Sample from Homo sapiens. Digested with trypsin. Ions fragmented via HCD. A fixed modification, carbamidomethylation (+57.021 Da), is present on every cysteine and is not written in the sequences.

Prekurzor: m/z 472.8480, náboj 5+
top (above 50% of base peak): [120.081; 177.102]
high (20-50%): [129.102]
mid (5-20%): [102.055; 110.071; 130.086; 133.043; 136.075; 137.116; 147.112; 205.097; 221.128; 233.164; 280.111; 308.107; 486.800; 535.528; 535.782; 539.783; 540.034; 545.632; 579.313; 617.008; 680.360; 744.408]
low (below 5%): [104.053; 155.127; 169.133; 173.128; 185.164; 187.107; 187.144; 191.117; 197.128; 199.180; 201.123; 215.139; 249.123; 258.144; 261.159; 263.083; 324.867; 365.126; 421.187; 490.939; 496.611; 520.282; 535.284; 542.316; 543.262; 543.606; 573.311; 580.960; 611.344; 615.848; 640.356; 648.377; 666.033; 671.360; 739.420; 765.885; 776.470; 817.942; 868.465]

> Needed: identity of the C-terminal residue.
K (lysine).

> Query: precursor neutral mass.
Multiplying (m/z − 1.00728) by 5 gives a neutral mass of 2359.204 Da.

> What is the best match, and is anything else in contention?
1) GFCFITFKEEEPVKKIMEK, high, 99%

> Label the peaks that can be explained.
147.11 [y1] | 520.28 [y4] | 648.38 [y5] | 776.47 [y6] | 486.80 [y8^2] | 324.87 [y8^3] | 615.85 [y10^2] | 680.36 [y11^2] | 744.41 [y12^2] | 496.61 [y12^3] | 817.94 [y13^2] | 545.63 [y13^3] | 868.47 [y14^2] | 579.31 [y14^3] | 617.01 [y15^3] | 666.03 [y16^3] | 205.10 [b2] | 365.13 [b3] | 129.10 [y1-H2O] | 130.09 [y1-NH3] | 258.14 [y2-H2O] | 542.32 [y9-H2O^2] | 671.36 [y11-H2O^2] | 177.10 [a2] | 169.13 [int(PV-CO)] | 187.14 [int(IT-CO)] | 197.13 [int(PV)] | 215.14 [int(IT)] | 221.13 [int(TF-CO)] | 233.16 [int(FI-CO)] | 249.12 [int(TF)] | 261.16 [int(FI)] | 280.11 [int(FC-CO)] | 308.11 [int(FC)] | 421.19 [int(CFI)] | 102.06 [imm(E)] | 104.05 [imm(M)] | 120.08 [imm(F)] | 133.04 [imm(C(cam))]

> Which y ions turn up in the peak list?
y1, y4, y5, y6, y8, y10, y11, y12, y13, y14, y15 and y16.